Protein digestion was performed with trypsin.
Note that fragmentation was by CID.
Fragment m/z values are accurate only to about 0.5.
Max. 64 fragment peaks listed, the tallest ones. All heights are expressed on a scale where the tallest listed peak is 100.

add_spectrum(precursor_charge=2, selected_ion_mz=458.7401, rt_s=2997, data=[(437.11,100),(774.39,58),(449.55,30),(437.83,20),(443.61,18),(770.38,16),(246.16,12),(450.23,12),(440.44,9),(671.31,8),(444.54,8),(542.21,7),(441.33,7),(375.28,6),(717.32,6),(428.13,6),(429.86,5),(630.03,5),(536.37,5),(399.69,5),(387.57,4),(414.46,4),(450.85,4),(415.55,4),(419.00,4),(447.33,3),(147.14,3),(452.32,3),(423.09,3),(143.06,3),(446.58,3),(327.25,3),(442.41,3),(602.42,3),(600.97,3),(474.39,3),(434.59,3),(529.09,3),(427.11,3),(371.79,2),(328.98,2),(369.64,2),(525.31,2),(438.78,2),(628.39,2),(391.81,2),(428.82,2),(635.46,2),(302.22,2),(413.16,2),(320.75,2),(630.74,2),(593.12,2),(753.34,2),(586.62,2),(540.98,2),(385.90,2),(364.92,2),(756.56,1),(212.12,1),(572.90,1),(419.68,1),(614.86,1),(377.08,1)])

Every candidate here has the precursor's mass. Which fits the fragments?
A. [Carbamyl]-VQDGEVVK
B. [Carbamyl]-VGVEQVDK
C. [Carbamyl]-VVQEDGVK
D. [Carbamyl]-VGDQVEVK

The answer is [Carbamyl]-VGDQVEVK, option D. Tally of matched b and y ions: 10 for A, 7 for B, 7 for C and 13 for D.

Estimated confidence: 85%
Matched peaks:
y1+: 147.14
y2+: 246.16
y3+: 375.28
y4+: 474.39
y5+: 602.42
y6+: 717.32
y7+: 774.39
b1+: 143.06
b5+: 542.21
b6+: 671.31
b7+: 770.38
b5-NH3+: 525.31
prec-H2O++: 449.55